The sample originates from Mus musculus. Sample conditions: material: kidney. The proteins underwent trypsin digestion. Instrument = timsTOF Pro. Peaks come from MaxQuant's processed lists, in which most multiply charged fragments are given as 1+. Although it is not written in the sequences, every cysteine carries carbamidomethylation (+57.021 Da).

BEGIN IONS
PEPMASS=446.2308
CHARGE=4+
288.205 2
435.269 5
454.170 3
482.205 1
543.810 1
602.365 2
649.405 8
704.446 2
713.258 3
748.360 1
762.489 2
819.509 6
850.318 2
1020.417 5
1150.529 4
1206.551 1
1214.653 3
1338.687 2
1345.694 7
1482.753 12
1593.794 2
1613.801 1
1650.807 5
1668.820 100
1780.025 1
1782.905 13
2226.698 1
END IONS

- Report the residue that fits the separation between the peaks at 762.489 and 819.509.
  The two peaks differ by 57.020; this matches glycine (G), residue mass 57.021.

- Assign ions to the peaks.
  288.205 is y2 +IR; 435.269 is y3 +F; 649.405 is y4 +K[hydroxyisobutyryl]; 762.489 is y5 +I; 819.509 is y6 +G; 1214.653 is y9 +EEH; 1345.694 is y10 +M; 1482.753 is y11 +H; 1668.820 is y13 +GE; 482.205 is b8 2+; 1020.417 is b9 +G; 1593.794 is y12-H2O; 1650.807 is y13-H2O

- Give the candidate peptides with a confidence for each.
  1. IGEHMEEHGIK[hydroxyisobutyryl]FIR [0.90]

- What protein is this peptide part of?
  Thioredoxin reductase 1, cytoplasmic (Txnrd1, Q9JMH6), residues 350 to 363.

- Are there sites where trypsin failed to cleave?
  Zero missed sites.

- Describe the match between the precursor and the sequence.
  The error is +0.6 ppm, given a calculated m/z of 446.2305.